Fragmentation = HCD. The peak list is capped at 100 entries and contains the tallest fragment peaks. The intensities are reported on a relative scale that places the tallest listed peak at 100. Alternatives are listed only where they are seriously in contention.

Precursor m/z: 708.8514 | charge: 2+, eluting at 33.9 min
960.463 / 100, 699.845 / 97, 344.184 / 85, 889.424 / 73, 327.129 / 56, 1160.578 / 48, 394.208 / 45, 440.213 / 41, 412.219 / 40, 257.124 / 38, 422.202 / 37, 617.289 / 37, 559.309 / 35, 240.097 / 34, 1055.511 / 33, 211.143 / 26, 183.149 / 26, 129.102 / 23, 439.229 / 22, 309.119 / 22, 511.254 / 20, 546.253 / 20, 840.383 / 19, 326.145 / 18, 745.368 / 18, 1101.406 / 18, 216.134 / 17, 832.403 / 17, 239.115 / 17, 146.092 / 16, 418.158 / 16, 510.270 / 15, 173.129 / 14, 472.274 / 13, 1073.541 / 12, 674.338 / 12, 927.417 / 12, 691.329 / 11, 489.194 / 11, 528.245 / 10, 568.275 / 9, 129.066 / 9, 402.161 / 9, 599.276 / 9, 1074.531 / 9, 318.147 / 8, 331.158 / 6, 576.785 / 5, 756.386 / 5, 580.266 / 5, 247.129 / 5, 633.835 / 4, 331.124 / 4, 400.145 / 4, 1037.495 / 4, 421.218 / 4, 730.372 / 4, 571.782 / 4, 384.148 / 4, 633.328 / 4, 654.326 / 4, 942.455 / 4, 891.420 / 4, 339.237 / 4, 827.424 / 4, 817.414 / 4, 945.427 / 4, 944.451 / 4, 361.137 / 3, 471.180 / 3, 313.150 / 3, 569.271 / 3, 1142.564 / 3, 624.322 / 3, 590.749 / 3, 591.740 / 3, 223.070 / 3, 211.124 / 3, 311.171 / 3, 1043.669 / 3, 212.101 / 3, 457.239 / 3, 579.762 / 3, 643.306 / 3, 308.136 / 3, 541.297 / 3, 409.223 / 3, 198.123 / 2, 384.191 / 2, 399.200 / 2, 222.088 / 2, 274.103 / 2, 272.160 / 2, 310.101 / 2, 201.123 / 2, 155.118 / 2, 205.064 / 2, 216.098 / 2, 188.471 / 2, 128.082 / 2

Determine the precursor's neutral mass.
That works out to 1415.688 Da: (m/z − 1.00728) × 2.

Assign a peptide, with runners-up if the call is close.
1. QQSIAGSADSKPID (confidence 99%)

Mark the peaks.
129.066 internal AG; 173.129 internal SI-28; 183.149 internal PI-28; 198.123 internal SK-18; 201.123 internal SI; 211.143 internal PI; 216.098 internal QS; 216.134 internal SK; 239.115 b2-18; 240.097 b2-17; 247.129 y2; 257.124 b2; 272.160 internal SIA; 274.103 internal SAD; 313.150 internal DSK-18; 326.145 b3-18; 327.129 b3-17; 331.124 internal GSAD; 331.158 internal DSK; 339.237 internal KPI; 344.184 y3; 361.137 internal SADS; 439.229 b4-18; 440.213 b4-17; 457.239 b4; 472.274 y4; 510.270 b5-18; 511.254 b5-17; 541.297 y5-18; 559.309 y5; 568.275 b6-17; 571.782 y12-18^2+; 576.785 b12-18^2+; 633.328 b13-18^2+; 633.835 b13-18^2+ iso1; 654.326 b7-18; 674.338 y6; 699.845 precursor-18^2+; 745.368 y7; 832.403 y8; 840.383 b9-18; 889.424 y9; 927.417 b10-18; 942.455 y10-18; 945.427 b10; 960.463 y10; 1055.511 b11-18; 1142.564 y12-18; 1160.578 y12